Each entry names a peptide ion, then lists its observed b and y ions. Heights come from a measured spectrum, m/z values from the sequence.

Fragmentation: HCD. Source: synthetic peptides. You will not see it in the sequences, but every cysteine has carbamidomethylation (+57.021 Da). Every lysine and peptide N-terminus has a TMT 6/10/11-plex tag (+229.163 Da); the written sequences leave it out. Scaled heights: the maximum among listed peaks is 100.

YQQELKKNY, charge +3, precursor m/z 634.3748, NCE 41
m/z:182.081 | rel_int:5 | assignment:y1
m/z:393.234 | rel_int:81 | assignment:b1
m/z:505.824 | rel_int:7 | assignment:y4++
m/z:521.292 | rel_int:65 | assignment:b2
m/z:562.366 | rel_int:28 | assignment:y5++
m/z:624.871 | rel_int:23 | assignment:b6++
m/z:626.887 | rel_int:17 | assignment:y6++
m/z:649.351 | rel_int:55 | assignment:b3
m/z:653.382 | rel_int:63 | assignment:y3
m/z:690.916 | rel_int:18 | assignment:y7++
m/z:754.945 | rel_int:36 | assignment:y8++
m/z:778.393 | rel_int:100 | assignment:b4
m/z:891.477 | rel_int:56 | assignment:b5
m/z:1010.640 | rel_int:18 | assignment:y4
m/z:1123.724 | rel_int:15 | assignment:y5
m/z:1252.767 | rel_int:8 | assignment:y6
m/z:1380.825 | rel_int:8 | assignment:y7

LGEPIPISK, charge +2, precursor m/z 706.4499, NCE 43
m/z:337.226 | rel_int:1 | assignment:y4++
m/z:343.254 | rel_int:27 | assignment:b1
m/z:376.276 | rel_int:20 | assignment:y1
m/z:400.276 | rel_int:29 | assignment:b2
m/z:463.308 | rel_int:42 | assignment:y2
m/z:529.318 | rel_int:61 | assignment:b3
m/z:576.392 | rel_int:6 | assignment:y3
m/z:626.371 | rel_int:32 | assignment:b4
m/z:673.445 | rel_int:100 | assignment:y4
m/z:739.455 | rel_int:22 | assignment:b5
m/z:786.529 | rel_int:4 | assignment:y5
m/z:836.508 | rel_int:1 | assignment:b6
m/z:883.581 | rel_int:16 | assignment:y6
m/z:949.592 | rel_int:2 | assignment:b7
m/z:1036.624 | rel_int:1 | assignment:b8
m/z:1069.646 | rel_int:3 | assignment:y8

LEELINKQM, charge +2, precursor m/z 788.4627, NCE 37
m/z:343.254 | rel_int:41 | assignment:b1
m/z:472.297 | rel_int:35 | assignment:b2
m/z:601.339 | rel_int:70 | assignment:b3
m/z:635.375 | rel_int:23 | assignment:y3
m/z:649.908 | rel_int:36 | assignment:b7++
m/z:713.937 | rel_int:44 | assignment:b8++
m/z:714.424 | rel_int:100 | assignment:b4
m/z:749.418 | rel_int:55 | assignment:y4
m/z:827.508 | rel_int:47 | assignment:b5
m/z:862.502 | rel_int:35 | assignment:y5
m/z:941.551 | rel_int:28 | assignment:b6
m/z:975.586 | rel_int:22 | assignment:y6
m/z:1104.628 | rel_int:20 | assignment:y7
m/z:1233.671 | rel_int:40 | assignment:y8

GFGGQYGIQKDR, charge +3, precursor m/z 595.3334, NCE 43
m/z:175.119 | rel_int:100 | assignment:y1
m/z:287.192 | rel_int:26 | assignment:b1
m/z:290.146 | rel_int:6 | assignment:y2
m/z:324.206 | rel_int:1 | assignment:y3++
m/z:388.235 | rel_int:3 | assignment:y4++
m/z:434.260 | rel_int:14 | assignment:b2
m/z:473.288 | rel_int:6 | assignment:y6++
m/z:491.282 | rel_int:16 | assignment:b3
m/z:548.303 | rel_int:20 | assignment:b4
m/z:554.819 | rel_int:2 | assignment:y7++
m/z:647.404 | rel_int:2 | assignment:y3
m/z:675.870 | rel_int:3 | assignment:y10++
m/z:676.362 | rel_int:30 | assignment:b5
m/z:749.404 | rel_int:2 | assignment:y11++
m/z:775.462 | rel_int:2 | assignment:y4
m/z:805.441 | rel_int:6 | assignment:b11++
m/z:839.425 | rel_int:5 | assignment:b6
m/z:888.546 | rel_int:1 | assignment:y5
m/z:896.446 | rel_int:11 | assignment:b7
m/z:945.568 | rel_int:5 | assignment:y6
m/z:1009.530 | rel_int:2 | assignment:b8
m/z:1108.631 | rel_int:2 | assignment:y7
m/z:1137.589 | rel_int:1 | assignment:b9